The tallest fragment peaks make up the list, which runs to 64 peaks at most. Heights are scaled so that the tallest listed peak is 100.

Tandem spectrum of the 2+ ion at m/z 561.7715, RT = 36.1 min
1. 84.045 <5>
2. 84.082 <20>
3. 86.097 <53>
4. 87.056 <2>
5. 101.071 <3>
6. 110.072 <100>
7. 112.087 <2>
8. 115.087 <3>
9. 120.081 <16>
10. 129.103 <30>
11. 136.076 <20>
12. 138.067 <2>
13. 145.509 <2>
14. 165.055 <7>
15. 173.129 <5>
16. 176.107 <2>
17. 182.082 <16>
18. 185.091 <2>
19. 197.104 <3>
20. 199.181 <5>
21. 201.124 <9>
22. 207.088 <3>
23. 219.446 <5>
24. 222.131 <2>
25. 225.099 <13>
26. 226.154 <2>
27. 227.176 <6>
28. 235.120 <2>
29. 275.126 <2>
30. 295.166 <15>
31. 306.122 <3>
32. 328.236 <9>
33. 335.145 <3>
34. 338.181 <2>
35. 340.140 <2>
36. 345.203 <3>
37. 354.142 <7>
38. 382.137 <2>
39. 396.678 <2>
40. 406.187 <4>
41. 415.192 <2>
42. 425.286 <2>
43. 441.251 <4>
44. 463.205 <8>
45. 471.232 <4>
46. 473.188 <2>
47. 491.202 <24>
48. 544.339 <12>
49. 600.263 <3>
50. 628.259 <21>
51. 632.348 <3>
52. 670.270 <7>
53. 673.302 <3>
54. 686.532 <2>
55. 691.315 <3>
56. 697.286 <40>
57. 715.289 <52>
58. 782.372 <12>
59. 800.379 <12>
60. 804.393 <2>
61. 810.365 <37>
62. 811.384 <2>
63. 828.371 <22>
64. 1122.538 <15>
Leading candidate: HSEHHSLLY (99%)
Modifications: none
Molecular formula: C50H71N15O15
Calculated monoisotopic mass: 1121.5254 Da
Backbone bonds with an ion: 7 of 8
Protein: Histone deacetylase 9 (HDAC9, Q9UKV0)
Taxon: Homo sapiens
Residues the ladder does not order: H1-S2
Labelled peaks: immonium E-18 at 84.045, immonium L/I at 86.097, immonium H at 110.072, immonium Y at 136.076, int. SL-28 at 173.129, y1 at 182.082, a2 at 197.104, int. LL-28 at 199.181, int. SL at 201.124, b2-18 at 207.088, b2 at 225.099, int. LL at 227.176, int. HH at 275.126, y2 at 295.166, int. HSL at 338.181, b3 at 354.142, a4 at 463.205, b8^2 at 471.232, b4-18 at 473.188, b4 at 491.202, a5 at 600.263, b5 at 628.259, y5 at 632.348, b6-18 at 697.286, b6 at 715.289, a7 at 800.379, b7-18 at 810.365, b7 at 828.371, prec at 1122.538

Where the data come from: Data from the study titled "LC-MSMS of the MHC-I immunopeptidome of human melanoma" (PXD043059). The sample analysed here came from Homo sapiens. Conditions of this sample: extract: MHC class I immunoprecipitated peptides. The peptides went into the measurement without being digested by a protease. Data were collected on orbitrap.